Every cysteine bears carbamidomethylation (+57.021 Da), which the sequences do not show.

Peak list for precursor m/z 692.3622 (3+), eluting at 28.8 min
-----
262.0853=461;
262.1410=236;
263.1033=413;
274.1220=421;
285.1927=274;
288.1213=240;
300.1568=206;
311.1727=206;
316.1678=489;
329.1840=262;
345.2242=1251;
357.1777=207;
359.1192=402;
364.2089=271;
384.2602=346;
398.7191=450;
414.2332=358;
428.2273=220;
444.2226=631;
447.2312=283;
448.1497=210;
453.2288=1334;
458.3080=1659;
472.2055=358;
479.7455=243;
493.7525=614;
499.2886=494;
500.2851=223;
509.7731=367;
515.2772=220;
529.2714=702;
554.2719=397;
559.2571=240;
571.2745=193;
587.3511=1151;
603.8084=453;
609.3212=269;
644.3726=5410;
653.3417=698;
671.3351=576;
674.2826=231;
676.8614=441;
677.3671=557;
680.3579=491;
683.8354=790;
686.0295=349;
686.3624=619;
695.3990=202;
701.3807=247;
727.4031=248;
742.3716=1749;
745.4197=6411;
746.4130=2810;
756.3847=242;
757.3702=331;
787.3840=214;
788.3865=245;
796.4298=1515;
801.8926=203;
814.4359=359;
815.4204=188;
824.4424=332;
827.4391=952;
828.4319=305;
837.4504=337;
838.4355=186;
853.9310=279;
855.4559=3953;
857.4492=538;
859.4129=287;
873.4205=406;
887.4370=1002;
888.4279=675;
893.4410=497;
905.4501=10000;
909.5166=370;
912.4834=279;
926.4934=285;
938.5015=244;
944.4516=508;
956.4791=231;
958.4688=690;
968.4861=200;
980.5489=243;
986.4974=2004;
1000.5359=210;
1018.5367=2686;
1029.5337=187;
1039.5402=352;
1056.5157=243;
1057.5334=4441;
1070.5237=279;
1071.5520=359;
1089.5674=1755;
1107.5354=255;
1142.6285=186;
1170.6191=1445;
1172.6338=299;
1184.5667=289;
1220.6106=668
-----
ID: GKVVDGDAIMAICTGELVAR
Probability: 0.99
Elemental formula: C87H151N25O29S2
Bond coverage: 14 of 19
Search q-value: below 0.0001
Taxon: Myxococcus xanthus
Precursor neutral mass: 2074.065 Da
Peaks accounted for: 262.0853 int(CT); 274.1220 int(IC); 285.1927 b3; 288.1213 int(TGE); 300.1568 int(DAI); 316.1678 int(AIM); 345.2242 y3; 357.1777 int(GDAI); 359.1192 int(DGDA); 364.2089 y7-H2O^2; 384.2602 b4; 428.2273 b9^2; 444.2226 y8-H2O^2; 448.1497 int(CTGE); 453.2288 y8^2; 458.3080 y4; 493.7525 b10^2; 499.2886 b5; 509.7731 y9^2; 529.2714 b11^2; 587.3511 y5; 644.3726 y6; 671.3351 b7; 727.4031 y7-H2O; 742.3716 b8; 745.4197 y7; 837.4504 b9-H2O; 838.4355 b9-NH3; 855.4559 b9; 887.4370 y8-H2O; 888.4279 y8-NH3; 905.4501 y8; 968.4861 b10-H2O; 986.4974 b10; 1018.5367 y9; 1029.5337 a11; 1057.5334 b11; 1071.5520 y10-H2O; 1089.5674 y10; 1142.6285 a12; 1170.6191 b12; 1220.6106 y11

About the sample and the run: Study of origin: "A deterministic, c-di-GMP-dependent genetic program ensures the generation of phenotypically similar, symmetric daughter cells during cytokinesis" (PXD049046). Species sampled: Myxococcus xanthus. Sample conditions: material: cells; treatment: biotin 100 µM and cephalexin 35 µg/ml; time: 4 h; medium: 1% CTT liquid medium; extract: streptavidin enrichment of biotinylated proteins, on-bead tryptic digest. Protease: trypsin. The fragmentation method was HCD, and the measurements were made on Orbitrap Exploris 480.